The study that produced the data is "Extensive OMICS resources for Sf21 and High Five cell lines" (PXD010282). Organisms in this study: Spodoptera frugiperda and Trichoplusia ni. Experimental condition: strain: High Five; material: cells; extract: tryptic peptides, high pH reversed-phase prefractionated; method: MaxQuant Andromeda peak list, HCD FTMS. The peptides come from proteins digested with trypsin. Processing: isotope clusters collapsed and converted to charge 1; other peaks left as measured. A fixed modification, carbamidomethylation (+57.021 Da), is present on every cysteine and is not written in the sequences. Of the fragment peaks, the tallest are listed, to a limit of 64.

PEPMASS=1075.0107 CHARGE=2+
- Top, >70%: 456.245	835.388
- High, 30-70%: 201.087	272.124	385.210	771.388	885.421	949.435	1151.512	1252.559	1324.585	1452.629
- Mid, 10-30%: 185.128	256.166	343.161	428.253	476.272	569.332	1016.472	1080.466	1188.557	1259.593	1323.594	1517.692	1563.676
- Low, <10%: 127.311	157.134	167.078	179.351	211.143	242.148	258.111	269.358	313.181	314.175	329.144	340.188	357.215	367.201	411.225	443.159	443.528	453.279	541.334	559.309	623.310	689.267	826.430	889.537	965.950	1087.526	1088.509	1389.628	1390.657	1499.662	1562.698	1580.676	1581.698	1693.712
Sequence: ALAEAIQEATAMNPDM(+15.99)TVEK
Assignment confidence: high
Explained intensity: 78%
Bond coverage: 14 of 19
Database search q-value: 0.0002
Order taken from the database: A1-L2, P14-D15, T17-K20
Peak identities:
157.134 → a(2)
185.128 → b(2)
201.087 → int(AE)
242.148 → int(IQ)
256.166 → b(3)
258.111 → int(QE)
272.124 → int(AEA)
329.144 → int(QEA)
357.215 → y(3)-H2O
367.201 → b(4)-H2O
385.210 → b(4)
428.253 → a(5)
456.245 → b(5)
476.272 → y(4)
541.334 → a(6)
559.309 → y(5)-CH4SO
569.332 → b(6)
623.310 → y(5)
771.388 → y(7)-CH4SO
826.430 → b(8)
835.388 → y(7)
949.435 → y(8)
1016.472 → y(9)-CH4SO
1080.466 → y(9)
1151.512 → y(10)
1188.557 → y(11)-CH4SO
1252.559 → y(11)
1259.593 → y(12)-CH4SO
1323.594 → y(12)
1452.629 → y(13)
1562.698 → y(14)-H2O
1563.676 → y(14)-NH3
1580.676 → y(14)